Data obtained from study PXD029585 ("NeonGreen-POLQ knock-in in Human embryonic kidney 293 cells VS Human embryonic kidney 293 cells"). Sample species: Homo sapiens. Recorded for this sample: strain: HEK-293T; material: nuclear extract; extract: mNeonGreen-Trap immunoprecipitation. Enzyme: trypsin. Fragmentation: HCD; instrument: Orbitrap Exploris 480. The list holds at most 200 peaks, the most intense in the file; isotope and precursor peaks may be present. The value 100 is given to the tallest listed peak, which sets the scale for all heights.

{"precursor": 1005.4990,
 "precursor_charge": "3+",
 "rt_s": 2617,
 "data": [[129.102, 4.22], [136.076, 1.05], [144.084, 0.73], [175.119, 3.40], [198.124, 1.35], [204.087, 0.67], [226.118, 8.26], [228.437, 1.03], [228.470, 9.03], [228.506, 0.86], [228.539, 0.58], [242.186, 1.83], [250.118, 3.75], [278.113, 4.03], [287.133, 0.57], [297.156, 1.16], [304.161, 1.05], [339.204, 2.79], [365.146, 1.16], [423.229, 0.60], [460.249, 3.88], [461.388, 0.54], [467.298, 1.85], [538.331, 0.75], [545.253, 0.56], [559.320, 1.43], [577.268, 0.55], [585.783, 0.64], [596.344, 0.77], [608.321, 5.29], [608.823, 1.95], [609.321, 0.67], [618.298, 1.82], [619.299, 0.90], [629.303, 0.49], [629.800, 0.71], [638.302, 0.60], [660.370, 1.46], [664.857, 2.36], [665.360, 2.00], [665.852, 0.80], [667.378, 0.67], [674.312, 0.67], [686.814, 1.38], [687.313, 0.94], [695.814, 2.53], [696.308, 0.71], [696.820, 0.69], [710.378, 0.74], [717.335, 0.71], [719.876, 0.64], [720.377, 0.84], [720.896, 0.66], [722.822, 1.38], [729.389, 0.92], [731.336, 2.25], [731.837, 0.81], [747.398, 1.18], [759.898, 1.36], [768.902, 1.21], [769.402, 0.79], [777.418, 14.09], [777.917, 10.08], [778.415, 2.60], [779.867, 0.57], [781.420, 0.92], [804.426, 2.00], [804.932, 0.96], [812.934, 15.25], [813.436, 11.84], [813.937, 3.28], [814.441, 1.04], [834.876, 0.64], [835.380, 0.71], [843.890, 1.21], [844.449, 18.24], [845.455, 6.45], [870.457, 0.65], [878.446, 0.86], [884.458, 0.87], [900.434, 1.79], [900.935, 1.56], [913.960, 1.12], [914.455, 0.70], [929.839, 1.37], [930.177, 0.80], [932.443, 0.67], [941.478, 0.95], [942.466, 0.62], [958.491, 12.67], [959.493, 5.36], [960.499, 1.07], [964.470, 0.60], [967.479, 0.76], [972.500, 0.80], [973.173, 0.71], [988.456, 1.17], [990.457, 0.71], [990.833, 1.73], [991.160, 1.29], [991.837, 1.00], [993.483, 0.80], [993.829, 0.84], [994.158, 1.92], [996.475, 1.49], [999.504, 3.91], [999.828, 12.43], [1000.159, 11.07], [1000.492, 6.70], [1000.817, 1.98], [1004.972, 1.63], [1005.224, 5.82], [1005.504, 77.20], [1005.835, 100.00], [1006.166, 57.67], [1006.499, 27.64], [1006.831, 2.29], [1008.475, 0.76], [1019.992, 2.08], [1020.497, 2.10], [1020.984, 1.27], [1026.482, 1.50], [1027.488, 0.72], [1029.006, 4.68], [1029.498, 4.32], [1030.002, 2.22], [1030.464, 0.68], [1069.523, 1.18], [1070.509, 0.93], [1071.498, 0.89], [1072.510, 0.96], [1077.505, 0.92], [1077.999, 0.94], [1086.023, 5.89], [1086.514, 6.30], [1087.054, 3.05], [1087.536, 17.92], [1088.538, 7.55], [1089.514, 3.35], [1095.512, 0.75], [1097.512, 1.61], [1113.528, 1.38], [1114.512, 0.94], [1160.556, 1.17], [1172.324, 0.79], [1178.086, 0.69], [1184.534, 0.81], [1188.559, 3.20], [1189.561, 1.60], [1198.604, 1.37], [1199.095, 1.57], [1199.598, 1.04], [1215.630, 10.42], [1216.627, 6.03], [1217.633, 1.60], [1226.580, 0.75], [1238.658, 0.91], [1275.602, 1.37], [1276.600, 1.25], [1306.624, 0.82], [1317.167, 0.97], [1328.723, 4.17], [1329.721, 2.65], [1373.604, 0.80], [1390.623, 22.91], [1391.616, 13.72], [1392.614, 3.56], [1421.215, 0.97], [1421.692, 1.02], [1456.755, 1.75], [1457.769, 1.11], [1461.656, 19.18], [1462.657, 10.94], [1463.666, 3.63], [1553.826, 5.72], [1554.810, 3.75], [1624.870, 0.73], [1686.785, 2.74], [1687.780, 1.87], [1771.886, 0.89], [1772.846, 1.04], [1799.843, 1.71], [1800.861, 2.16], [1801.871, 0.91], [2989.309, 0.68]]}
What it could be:
1. NYSPRPESGTVSDAPQLKENPSTVGVER (prob. 0.99)
Elemental formula: C127H204N38O47; Monoisotopic mass: 3013.4741 Da; Precursor mass error: +0.4 ppm; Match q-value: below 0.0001; Protein: Exonuclease 1 (EXO1, Q9UQ84); Location: 374-401; Organism: Homo sapiens; Measured neutral mass: 3013.475 Da
Marked peaks: 1005.835 [precursor+++ isotope]; 1005.504 [precursor+++]; 1006.166 [precursor+++ 2nd isotope]; 1006.499 [precursor+++ 3rd isotope]; 1390.623 [b_13]; 1461.656 [b_14]; 844.449 [y_8]; 1087.536 [y_10]; 812.934 [y_15++]; 777.418 [y_14++]; 1391.616 [b_13 isotope]; 958.491 [y_9]; 999.828 [precursor-NH3+++]; 813.436 [y_15++ isotope]; 1000.159 [precursor-NH3+++ isotope]; 1462.657 [b_14 isotope]; 1215.630 [y_11]; 777.917 [y_14++ isotope]; 226.118 [internal PQ]; 1088.538 [y_10 isotope]; 1000.492 [precursor-NH3+++ 2nd isotope]; 845.455 [y_8 isotope]; 1216.627 [y_11 isotope]; 1086.023 [b_20++]; 1553.826 [y_14]; 959.493 [y_9 isotope]; 608.321 [y_11++]; 1029.006 [b_19++]; 1328.723 [y_12]; 278.113 [b_2]; 999.504 [precursor-H2O+++]; 460.249 [y_4]; 250.118 [a_2]; 1463.666 [b_14 2nd isotope]; 1392.614 [b_13 2nd isotope]; 175.119 [y_1]; 1089.514 [b_10]; 813.937 [y_15++ 2nd isotope]; 1188.559 [b_11]; 339.204 [internal PQL]; 1686.785 [b_16]; 1329.721 [y_12 isotope]; 778.415 [y_14++ 2nd isotope]; 695.814 [b_13++]; 664.857 [y_12++]; 731.336 [b_14++]; 1020.497 [b_19-H2O++ isotope]; 1019.992 [b_19-H2O++]; 804.426 [y_15-NH3++]; 665.360 [y_12++ isotope]; 1000.817 [precursor-NH3+++ 3rd isotope]; 608.823 [y_11++ isotope]; 1687.780 [b_16 isotope]; 467.298 [internal PQLK]; 242.186 [internal LK]; 618.298 [b_5]; 900.434 [b_17++]; 1456.755 [y_13]; 1799.843 [b_17]; 1189.561 [b_11 isotope]; 1217.633 [y_11 2nd isotope]; 900.935 [b_17++ isotope]; 660.370 [y_6]; 559.320 [y_5]; 686.814 [b_13-H2O++]; 722.822 [b_14-NH3++]; 1198.604 [y_11-NH3]; 1275.602 [b_12]; 198.124 [internal PQ-CO]; 1276.600 [b_12 isotope]; 768.902 [y_14-NH3++]; 843.890 [b_16++]; 1069.523 [y_10-H2O]; 747.398 [y_7]; 988.456 [b_9]; 297.156 [internal APQ]; 365.146 [b_3]; 913.960 [y_17++]; 1457.769 [y_13 isotope]; 960.499 [y_9 2nd isotope]; 136.076 [immonium Y]; 304.161 [y_2]; 1199.598 [y_11-NH3 isotope]; 814.441 [y_15++ 3rd isotope]; 1317.167 [y_25-NH3++]; 1072.510 [b_10-H2O isotope]; 804.932 [y_15-NH3++ isotope]; 941.478 [y_9-NH3]; 1077.999 [b_20-NH3++ isotope]; 687.313 [b_13-H2O++ isotope]; 1070.509 [y_10-NH3]; 1077.505 [b_20-NH3++]; 729.389 [y_7-H2O]; 619.299 [b_5 isotope]; 1071.498 [b_10-H2O]; 720.377 [y_13-NH3++]; 1306.624 [b_25++]; 731.837 [b_14++ isotope]; 1373.604 [b_13-NH3]; 769.402 [y_14-NH3++ isotope]; 596.344 [internal PQLKE]; 967.479 [y_27+++]; 710.378 [internal PQLKEN]; 1624.870 [y_15]; 835.380 [b_16-H2O++ isotope]; 629.800 [b_12-NH3++]; 914.455 [y_17++ isotope]; 609.321 [y_11++ 2nd isotope]; 870.457 [y_16++]; 585.783 [b_11-H2O++]; 834.876 [b_16-H2O++]; 719.876 [y_13-H2O++]; 964.470 [b_18++]; 638.302 [b_12++]; 779.867 [b_15++]; 287.133 [y_2-NH3]; 545.253 [b_10++]; 629.303 [b_12-H2O++]